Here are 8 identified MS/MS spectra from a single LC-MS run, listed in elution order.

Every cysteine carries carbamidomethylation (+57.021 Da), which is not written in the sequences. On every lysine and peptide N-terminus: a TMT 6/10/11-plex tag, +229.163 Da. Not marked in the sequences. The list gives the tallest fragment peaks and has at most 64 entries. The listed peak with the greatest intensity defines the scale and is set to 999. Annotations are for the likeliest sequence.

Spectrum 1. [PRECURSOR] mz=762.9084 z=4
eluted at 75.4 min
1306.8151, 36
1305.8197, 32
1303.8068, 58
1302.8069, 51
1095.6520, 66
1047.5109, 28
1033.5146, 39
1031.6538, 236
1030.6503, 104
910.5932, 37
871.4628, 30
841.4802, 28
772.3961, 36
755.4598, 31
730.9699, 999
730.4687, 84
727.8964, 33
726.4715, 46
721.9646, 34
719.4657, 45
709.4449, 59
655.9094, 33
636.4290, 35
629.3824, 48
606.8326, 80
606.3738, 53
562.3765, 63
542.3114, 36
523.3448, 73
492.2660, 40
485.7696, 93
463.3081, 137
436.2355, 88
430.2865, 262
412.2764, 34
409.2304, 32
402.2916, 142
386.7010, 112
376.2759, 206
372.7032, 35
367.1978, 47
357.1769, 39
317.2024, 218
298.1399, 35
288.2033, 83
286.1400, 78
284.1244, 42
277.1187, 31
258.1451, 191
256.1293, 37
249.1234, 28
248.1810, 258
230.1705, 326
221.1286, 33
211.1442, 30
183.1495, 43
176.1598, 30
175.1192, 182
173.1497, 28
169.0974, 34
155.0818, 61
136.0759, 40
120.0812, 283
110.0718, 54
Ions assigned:
* 110.0718 = immonium H
* 120.0812 = immonium F
* 136.0759 = immonium Y
* 230.1705 = tag ion
* 256.1293 = internal PGT
* 284.1244 = internal EPG
* 298.1399 = internal EPA
* 376.2759 = y1
* 386.7010 = b5(2+)
* 436.2355 = b6(2+)
* 463.3081 = y2
* 485.7696 = b7(2+)
* 542.3114 = b8(2+)
* 562.3765 = y3
* 606.8326 = b9(2+)
* 709.4449 = y4
* 727.8964 = b11(2+)
* 772.3961 = b5
* 871.4628 = b6
Assignment: GQYGHVVIELEPAEPGTGFEFVSK [90%]
Modifications: only the fixed ones; Monoisotopic mass: 3047.6010 Da; Explained intensity: 30%; Protein: Elongation factor G (fusA, Q31PV4)

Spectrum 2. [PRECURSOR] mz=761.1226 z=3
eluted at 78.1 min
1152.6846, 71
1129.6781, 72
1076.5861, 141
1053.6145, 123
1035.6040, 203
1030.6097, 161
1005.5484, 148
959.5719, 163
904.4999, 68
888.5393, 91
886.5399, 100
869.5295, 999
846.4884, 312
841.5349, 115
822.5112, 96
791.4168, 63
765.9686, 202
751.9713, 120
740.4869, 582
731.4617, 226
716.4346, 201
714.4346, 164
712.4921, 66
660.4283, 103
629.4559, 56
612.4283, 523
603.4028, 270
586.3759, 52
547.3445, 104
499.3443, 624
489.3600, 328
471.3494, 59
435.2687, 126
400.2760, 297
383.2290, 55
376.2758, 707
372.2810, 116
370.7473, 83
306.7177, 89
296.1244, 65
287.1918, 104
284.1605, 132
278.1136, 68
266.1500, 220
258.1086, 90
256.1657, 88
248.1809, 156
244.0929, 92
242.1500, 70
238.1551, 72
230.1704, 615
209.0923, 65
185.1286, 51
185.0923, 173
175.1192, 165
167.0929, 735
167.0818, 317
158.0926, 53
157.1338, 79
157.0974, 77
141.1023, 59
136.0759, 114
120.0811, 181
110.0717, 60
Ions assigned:
* 157.0974 = internal PS-28
* 157.1338 = internal AI-28
* 167.0818 = internal PS-18
* 185.0923 = internal PS
* 185.1286 = internal AI
* 230.1704 = tag ion
* 242.1500 = internal LQ
* 244.0929 = internal DQ
* 258.1086 = internal QE
* 266.1500 = internal PSV-18
* 284.1605 = internal PSV
* 287.1918 = b1
* 372.2810 = a2
* 376.2758 = y1
* 383.2290 = internal PSVV
* 400.2760 = b2
* 471.3494 = a3
* 489.3600 = y2
* 499.3443 = b3
* 586.3759 = y3-17
* 603.4028 = y3
* 612.4283 = b4
* 712.4921 = a5
* 714.4346 = y4-17
* 731.4617 = y4
* 740.4869 = b5
* 841.5349 = a6
* 846.4884 = y5
* 869.5295 = b6
* 959.5719 = y6
* 1030.6097 = y7
* 1035.6040 = b8-18
* 1053.6145 = b8
* 1129.6781 = y8
* 1152.6846 = b9
Assignment: GIVLQEPSVVAIDQNLK [99%]
Modifications: only the fixed ones; Monoisotopic mass: 2280.3459 Da; Explained intensity: 69%; Protein: Cell shape-determining protein MreB (mreB, Q31RI7)

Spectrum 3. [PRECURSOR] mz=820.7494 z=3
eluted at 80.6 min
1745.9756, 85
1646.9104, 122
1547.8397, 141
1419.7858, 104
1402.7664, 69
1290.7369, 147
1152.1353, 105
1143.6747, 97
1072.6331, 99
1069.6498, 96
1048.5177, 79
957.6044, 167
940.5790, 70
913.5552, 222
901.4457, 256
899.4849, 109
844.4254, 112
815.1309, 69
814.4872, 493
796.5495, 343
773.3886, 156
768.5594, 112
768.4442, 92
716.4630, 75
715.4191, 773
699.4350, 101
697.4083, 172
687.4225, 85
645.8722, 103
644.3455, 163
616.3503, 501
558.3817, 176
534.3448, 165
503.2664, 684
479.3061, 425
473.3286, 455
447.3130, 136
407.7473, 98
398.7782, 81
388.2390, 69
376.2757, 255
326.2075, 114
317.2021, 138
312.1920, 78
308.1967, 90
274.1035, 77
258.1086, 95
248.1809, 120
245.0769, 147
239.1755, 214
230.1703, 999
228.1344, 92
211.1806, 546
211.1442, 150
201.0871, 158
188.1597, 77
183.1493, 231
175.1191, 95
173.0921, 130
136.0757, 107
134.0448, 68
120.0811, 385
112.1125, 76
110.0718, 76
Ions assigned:
* 120.0811 = immonium F
* 136.0757 = immonium Y
* 230.1703 = tag ion
* 317.2021 = a1
* 376.2757 = y1
* 388.2390 = a2
* 447.3130 = y2
* 534.3448 = y3
* 644.3455 = b4
* 697.4083 = y4
* 768.4442 = y5
* 773.3886 = b5
* 844.4254 = b6
* 899.4849 = y6
* 901.4457 = b7
* 1048.5177 = b8
Assignment: DALDEAGFSDTPIMAYSAK [99%]
Modifications: only the fixed ones; Monoisotopic mass: 2459.2296 Da; Explained intensity: 28%; Protein: Delta-aminolevulinic acid dehydratase (hemB, P43087)
Another precursor seems to contribute: SADLVVVQEFADQISRPK (3+, m/z 820.80): y2 473.3286, b3 503.2664, b4 616.3503, b5 715.4191, y4 716.4630, b6 814.4872, b7 913.5552, y6 957.6044, y7 1072.6331, y8 1143.6747, y9 1290.7369, y10 1419.7858, y11 1547.8397, y12 1646.9104, y13 1745.9756

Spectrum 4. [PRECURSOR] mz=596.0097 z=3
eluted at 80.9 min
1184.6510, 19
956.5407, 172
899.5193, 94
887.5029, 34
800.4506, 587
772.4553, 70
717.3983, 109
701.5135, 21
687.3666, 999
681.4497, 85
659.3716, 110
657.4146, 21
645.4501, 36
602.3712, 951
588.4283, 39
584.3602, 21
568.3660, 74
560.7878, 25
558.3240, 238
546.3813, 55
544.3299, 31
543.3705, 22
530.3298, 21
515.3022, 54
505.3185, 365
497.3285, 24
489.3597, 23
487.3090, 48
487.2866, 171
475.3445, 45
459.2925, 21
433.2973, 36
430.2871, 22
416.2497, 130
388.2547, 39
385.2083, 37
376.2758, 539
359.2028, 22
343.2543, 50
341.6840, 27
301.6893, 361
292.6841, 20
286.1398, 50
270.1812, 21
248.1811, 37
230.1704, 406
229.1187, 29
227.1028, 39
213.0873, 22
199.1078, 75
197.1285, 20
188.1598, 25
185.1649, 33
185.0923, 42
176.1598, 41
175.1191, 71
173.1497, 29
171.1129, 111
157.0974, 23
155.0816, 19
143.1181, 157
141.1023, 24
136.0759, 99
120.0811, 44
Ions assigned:
* 143.1181 = internal GL-28
* 157.0974 = internal VG
* 171.1129 = internal GL
* 185.0923 = internal DP-28
* 199.1078 = internal PE-28
* 213.0873 = internal DP
* 227.1028 = internal PE
* 229.1187 = internal LD
* 230.1704 = tag ion
* 270.1812 = internal LVG
* 286.1398 = internal GLD
* 292.6841 = y3-18(2+)
* 301.6893 = y3(2+)
* 359.2028 = y4(2+)
* 376.2758 = y1
* 385.2083 = internal AAEL
* 388.2547 = a1
* 416.2497 = b1
* 459.2925 = a2
* 487.2866 = b2
* 487.3090 = y2-18
* 505.3185 = y2
* 530.3298 = a3
* 558.3240 = b3
* 584.3602 = y3-18
* 602.3712 = y3
* 659.3716 = a4
* 687.3666 = b4
* 717.3983 = y4
* 772.4553 = a5
* 800.4506 = b5
* 887.5029 = y6
* 899.5193 = b6
* 956.5407 = b7
* 1184.6510 = b9
Assignment: WAAELVGLDPEK [99%]
Modifications: only the fixed ones; Monoisotopic mass: 1785.0078 Da; Explained intensity: 84%; Protein: Signal peptide peptidase A. Serine peptidase. MEROPS family S49 (Synpcc7942_1916, Q31LX3)

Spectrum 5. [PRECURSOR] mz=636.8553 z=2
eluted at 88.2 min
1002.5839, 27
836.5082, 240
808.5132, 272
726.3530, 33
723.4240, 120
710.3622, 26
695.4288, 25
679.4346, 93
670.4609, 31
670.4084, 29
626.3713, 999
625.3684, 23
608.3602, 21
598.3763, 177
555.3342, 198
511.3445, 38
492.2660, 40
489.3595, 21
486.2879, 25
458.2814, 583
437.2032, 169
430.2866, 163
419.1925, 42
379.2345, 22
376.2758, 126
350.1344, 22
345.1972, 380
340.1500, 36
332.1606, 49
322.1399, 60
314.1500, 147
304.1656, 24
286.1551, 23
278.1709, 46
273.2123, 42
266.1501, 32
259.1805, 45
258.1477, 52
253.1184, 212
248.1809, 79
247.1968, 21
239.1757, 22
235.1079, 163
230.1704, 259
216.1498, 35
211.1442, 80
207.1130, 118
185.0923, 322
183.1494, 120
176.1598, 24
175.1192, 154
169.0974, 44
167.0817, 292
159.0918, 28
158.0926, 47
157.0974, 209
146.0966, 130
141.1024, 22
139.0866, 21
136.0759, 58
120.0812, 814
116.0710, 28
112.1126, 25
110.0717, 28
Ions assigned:
* 120.0812 = immonium F
* 141.1024 = internal PA-28
* 157.0974 = internal PS-28
* 167.0817 = internal PS-18
* 169.0974 = internal PA
* 183.1494 = internal LP-28
* 185.0923 = internal PS
* 211.1442 = internal LP
* 230.1704 = tag ion
* 235.1079 = y2-18
* 253.1184 = y2
* 266.1501 = internal PAP
* 314.1500 = internal PSF-18
* 322.1399 = y3-18
* 332.1606 = internal PSF
* 340.1500 = y3
* 345.1972 = b1
* 379.2345 = internal LPAP
* 419.1925 = y4-18
* 430.2866 = a2
* 437.2032 = y4
* 458.2814 = b2
* 555.3342 = b3
* 598.3763 = a4
* 608.3602 = b4-18
* 626.3713 = b4
* 695.4288 = a5
* 723.4240 = b5
* 808.5132 = a6
* 836.5082 = b6
* 1002.5839 = b8-18
Assignment: DLPAPLPSFS [99%]
Modifications: only the fixed ones; Monoisotopic mass: 1271.6964 Da; Explained intensity: 80%; Protein: Putative ATP-dependent Clp protease proteolytic subunit-like (clpR, Q9L4P4)

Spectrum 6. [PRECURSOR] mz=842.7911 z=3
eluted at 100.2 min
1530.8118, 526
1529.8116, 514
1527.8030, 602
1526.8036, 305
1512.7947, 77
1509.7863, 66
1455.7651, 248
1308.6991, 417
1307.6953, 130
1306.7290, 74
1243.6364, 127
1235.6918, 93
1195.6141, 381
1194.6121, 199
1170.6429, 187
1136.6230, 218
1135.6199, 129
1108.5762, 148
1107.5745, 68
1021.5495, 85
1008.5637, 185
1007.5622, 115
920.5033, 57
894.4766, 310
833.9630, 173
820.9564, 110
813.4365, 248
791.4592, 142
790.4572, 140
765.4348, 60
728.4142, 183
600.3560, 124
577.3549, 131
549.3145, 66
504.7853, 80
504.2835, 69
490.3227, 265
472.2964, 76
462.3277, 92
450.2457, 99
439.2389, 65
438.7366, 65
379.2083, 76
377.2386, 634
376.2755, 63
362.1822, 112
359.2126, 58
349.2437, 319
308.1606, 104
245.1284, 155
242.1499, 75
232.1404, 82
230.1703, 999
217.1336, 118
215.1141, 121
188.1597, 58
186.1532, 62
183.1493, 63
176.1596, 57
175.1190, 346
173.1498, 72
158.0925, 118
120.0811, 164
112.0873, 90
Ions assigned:
* 112.0873 = immonium R-17
* 120.0811 = immonium F
* 158.0925 = y1-17
* 175.1190 = y1
* 230.1703 = tag ion
* 359.2126 = b1
* 472.2964 = b2
* 600.3560 = b3
* 728.4142 = b4
* 813.4365 = y6
* 1170.6429 = y9
* 1243.6364 = b9
* 1509.7863 = y12-18
* 1527.8030 = y12
Assignment: ELQQLSAEDLPFIPLWQNR [99%]
Modifications: only the fixed ones; Monoisotopic mass: 2525.3481 Da; Explained intensity: 30%; Protein: Periplasmic oligopeptide-binding (Synpcc7942_0821, Q31Q16)
Another precursor seems to contribute: FLSSTELQVAFGR (2+, m/z 842.47): y2 232.1404, y3 379.2083, y4 450.2457, b2 490.3227, y5 549.3145, b3 577.3549, b5 765.4348, y7 790.4572, b6 894.4766, b7 1007.5622, y10 1107.5745, b8 1135.6199, y11 1194.6121, y12 1307.6953

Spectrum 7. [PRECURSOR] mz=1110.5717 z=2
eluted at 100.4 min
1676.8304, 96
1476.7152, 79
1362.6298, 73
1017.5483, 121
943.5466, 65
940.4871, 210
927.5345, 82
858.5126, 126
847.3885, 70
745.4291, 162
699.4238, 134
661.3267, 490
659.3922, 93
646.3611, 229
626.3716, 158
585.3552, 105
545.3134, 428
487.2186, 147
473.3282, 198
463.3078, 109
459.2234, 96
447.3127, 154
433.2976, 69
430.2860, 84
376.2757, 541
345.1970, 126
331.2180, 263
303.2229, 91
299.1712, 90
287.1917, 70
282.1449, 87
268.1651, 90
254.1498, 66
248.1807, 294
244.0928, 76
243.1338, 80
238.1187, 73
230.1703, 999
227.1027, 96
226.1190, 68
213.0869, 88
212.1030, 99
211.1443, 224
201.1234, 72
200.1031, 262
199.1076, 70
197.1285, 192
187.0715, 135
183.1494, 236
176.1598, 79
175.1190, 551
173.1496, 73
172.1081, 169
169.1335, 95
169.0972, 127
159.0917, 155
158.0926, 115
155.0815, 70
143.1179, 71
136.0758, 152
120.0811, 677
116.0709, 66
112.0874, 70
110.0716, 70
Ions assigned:
* 112.0874 = immonium R-17
* 158.0926 = y1-17
* 159.0917 = immonium W
* 175.1190 = y1
* 230.1703 = tag ion
* 244.0928 = internal ADG
* 303.2229 = a1
* 331.2180 = b1
* 430.2860 = b2
* 545.3134 = b3
* 646.3611 = b4
* 661.3267 = y6
* 745.4291 = b5
* 847.3885 = y8
* 858.5126 = b6
* 927.5345 = b7-18
* 1362.6298 = y12
Assignment: TVDTVLSWLEADGNLSDR [99%]
Modifications: only the fixed ones; Monoisotopic mass: 2219.1273 Da; Explained intensity: 38%

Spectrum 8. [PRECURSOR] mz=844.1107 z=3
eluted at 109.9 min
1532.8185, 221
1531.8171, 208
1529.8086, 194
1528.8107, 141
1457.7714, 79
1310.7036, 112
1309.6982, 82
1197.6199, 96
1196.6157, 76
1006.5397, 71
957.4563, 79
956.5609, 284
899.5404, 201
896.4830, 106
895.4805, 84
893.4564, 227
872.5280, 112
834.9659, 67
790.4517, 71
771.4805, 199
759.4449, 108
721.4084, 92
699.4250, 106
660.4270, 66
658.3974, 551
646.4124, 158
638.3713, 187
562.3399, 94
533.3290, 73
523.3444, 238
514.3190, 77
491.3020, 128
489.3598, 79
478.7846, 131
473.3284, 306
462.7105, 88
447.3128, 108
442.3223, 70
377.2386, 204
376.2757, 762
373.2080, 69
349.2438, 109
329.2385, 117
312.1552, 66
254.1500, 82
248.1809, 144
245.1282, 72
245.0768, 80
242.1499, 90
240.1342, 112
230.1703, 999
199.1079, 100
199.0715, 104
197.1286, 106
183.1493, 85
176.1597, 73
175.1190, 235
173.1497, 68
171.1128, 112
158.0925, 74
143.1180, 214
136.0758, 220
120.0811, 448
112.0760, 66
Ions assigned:
* 120.0811 = immonium F
* 230.1703 = tag ion
* 329.2385 = b1
* 376.2757 = y1
* 442.3223 = b2
* 523.3444 = y2
* 638.3713 = y3
* 658.3974 = b4
* 721.4084 = y4-64
* 771.4805 = b5
* 893.4564 = y6-64
* 899.5404 = b6
* 956.5609 = b7
* 957.4563 = y6
* 1006.5397 = y7-64
Assignment: VLTDIQGIEDFLGDM[Oxidation]DFK [99%]
Modifications: oxidation on M15; Monoisotopic mass: 2529.3078 Da; Explained intensity: 44%

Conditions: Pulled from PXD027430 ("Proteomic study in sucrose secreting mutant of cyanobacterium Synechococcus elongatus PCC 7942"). The origin of the sample is Synechococcus elongatus PCC 7942 = FACHB-805. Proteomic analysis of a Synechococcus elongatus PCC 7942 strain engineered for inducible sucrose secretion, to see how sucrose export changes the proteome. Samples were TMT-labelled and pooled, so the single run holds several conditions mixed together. The sample: strain: PCC 7942. Digestion was done with trypsin. For these measurements the instrument was Q Exactive HF.